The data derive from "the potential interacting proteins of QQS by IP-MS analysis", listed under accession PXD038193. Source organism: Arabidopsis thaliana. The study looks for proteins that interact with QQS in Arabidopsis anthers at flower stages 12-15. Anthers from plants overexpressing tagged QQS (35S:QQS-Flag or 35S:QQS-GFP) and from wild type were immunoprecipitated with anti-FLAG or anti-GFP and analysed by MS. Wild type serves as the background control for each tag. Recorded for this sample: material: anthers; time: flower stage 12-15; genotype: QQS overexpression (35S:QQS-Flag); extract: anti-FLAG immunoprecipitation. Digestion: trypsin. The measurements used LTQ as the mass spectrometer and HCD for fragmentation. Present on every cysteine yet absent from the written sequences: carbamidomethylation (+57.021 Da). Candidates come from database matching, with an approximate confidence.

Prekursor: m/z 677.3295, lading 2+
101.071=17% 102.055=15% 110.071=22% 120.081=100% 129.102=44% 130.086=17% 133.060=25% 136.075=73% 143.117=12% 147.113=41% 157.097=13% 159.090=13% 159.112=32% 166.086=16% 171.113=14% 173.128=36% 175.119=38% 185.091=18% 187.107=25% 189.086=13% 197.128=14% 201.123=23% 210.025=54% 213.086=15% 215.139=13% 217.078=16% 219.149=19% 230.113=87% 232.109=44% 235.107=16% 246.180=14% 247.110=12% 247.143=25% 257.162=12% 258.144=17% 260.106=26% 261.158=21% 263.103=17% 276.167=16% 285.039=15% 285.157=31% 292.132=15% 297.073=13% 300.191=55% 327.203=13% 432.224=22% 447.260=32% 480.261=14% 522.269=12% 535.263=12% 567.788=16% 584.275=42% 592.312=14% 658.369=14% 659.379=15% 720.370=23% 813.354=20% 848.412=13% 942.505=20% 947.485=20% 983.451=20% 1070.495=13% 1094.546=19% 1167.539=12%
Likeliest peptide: FDGSNIQSMVQK
ID confidence: strong, 90%
Mods: none | Formula: C57H92N16O20S | Mass error: +3.7 ppm | Share of listed intensity explained: 22% | Bond coverage: 4 of 11 | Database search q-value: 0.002 | Observed mass: 1352.644 Da | Order not fixed by the main ion series: F1-D2, G3-I6, S8-Q11
Peak annotations:
101.071=17% [Q immonium] 102.055=15% [n/a] 110.071=22% [n/a] 120.081=100% [F immonium] 129.102=44% [y1-H2O] 130.086=17% [y1-NH3] 133.060=25% [n/a] 136.075=73% [n/a] 143.117=12% [n/a] 147.113=41% [y1] 157.097=13% [n/a] 159.090=13% [n/a] 159.112=32% [n/a] 166.086=16% [n/a] 171.113=14% [n/a] 173.128=36% [n/a] 175.119=38% [n/a] 185.091=18% [n/a] 187.107=25% [n/a] 189.086=13% [n/a] 197.128=14% [n/a] 201.123=23% [n/a] 210.025=54% [n/a] 213.086=15% [n/a] 215.139=13% [n/a] 217.078=16% [n/a] 219.149=19% [n/a] 230.113=87% [n/a] 232.109=44% [n/a] 235.107=16% [a2] 246.180=14% [n/a] 247.110=12% [n/a] 247.143=25% [n/a] 257.162=12% [y2-H2O] 258.144=17% [y2-NH3] 260.106=26% [n/a] 261.158=21% [n/a] 263.103=17% [b2] 276.167=16% [n/a] 285.039=15% [n/a] 285.157=31% [n/a] 292.132=15% [a3] 297.073=13% [n/a] 300.191=55% [n/a] 327.203=13% [n/a] 432.224=22% [n/a] 447.260=32% [n/a] 480.261=14% [n/a] 522.269=12% [n/a] 535.263=12% [n/a] 567.788=16% [n/a] 584.275=42% [n/a] 592.312=14% [y5] 658.369=14% [n/a] 659.379=15% [n/a] 720.370=23% [y6] 813.354=20% [n/a] 848.412=13% [n/a] 942.505=20% [n/a] 947.485=20% [n/a] 983.451=20% [n/a] 1070.495=13% [n/a] 1094.546=19% [n/a] 1167.539=12% [n/a]